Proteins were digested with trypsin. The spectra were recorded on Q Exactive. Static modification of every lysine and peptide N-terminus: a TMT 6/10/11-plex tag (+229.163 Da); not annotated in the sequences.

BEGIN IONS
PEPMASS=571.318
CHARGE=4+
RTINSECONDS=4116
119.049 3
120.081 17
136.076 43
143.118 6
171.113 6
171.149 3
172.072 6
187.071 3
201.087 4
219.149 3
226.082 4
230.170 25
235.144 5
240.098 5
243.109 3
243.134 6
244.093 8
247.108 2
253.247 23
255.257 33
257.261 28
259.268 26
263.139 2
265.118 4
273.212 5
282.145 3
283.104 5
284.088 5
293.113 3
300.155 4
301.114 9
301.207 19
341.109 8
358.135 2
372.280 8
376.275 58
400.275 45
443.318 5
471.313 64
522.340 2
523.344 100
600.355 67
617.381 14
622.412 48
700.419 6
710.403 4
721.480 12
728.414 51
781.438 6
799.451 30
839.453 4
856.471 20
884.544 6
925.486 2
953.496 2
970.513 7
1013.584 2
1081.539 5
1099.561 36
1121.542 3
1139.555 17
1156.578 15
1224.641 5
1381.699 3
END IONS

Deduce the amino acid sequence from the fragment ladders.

From precursor m/z 571.318 and charge 4+, the neutral mass comes to 2281.243 Da.

y ladder as read from the C-terminus, with water plus a proton (19.018) as the base:
y1 376.275: +357.257 = K(+229.16)
y2 523.344: +147.069 = F
y3 622.412: +99.068 = V
y4 721.480: +99.068 = V
y5 884.544: +163.064 = Y
y6 1013.584: +129.040 = E
Taking the last y ion from MH+ leaves 1268.67 = a gap that this step does not resolve

From a start of one proton (1.007), the b ions read from the N-terminal end:
b1 301.207: +300.200 = A with the terminal +229.16
b2 400.275: +99.068 = V
b3 471.313: +71.038 = A
b4 600.355: +129.042 = E
b5 728.414: +128.059 = Q
b6 799.451: +71.037 = A
b7 856.471: +57.020 = G
b8 970.513: +114.042 = N
b9 1099.561: +129.048 = E
b10 1156.578: +57.017 = G

From b 1156.578, y 1013.584 and the neutral mass: 113.10 = L/I

The sequence assigned to this spectrum is AVAEQAGNEGLEYVVFK, and its computed mass is 2281.236 Da. Note that the steps do not separate L from I.

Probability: 99%
Annotated peaks: y_1 +K = 376.275 | y_2 +F = 523.344 | y_3 +V = 622.412 | y_4 +V = 721.480 | y_5 +Y = 884.544 | y_6 +E = 1013.584 | b_1 +A = 301.207 | b_2 +V = 400.275 | b_3 +A = 471.313 | b_4 +E = 600.355 | b_5 +Q = 728.414 | b_6 +A = 799.451 | b_7 +G = 856.471 | b_8 +N = 970.513 | b_9 +E = 1099.561 | b_10 +G = 1156.578 | b_5-H2O = 710.403 | b_6-H2O = 781.438 | b_7-NH3 = 839.453 | b_8-NH3 = 953.496 | b_9-H2O = 1081.539 | b_10-NH3 = 1139.555 | a_1 = 273.212 | a_2 = 372.280 | a_3 = 443.318 | a_5 = 700.419 | internal VA-CO = 143.118 | internal VA = 171.113 | internal GN = 172.072 | internal EG = 187.071 | internal AE = 201.087 | internal NE-H2O = 226.082 | internal YV-CO = 235.144 | internal AGN = 243.109 | internal LE = 243.134 | internal NE = 244.093 | internal YV = 263.139 | internal EY-CO = 265.118 | internal VAE-H2O = 282.145 | internal GNE-H2O = 283.104 | internal EY = 293.113 | internal VAE = 300.155 | internal GNE = 301.114 | internal GNEG = 358.135 | imm(F) = 120.081 | imm(Y) = 136.076 | intact tag = 230.170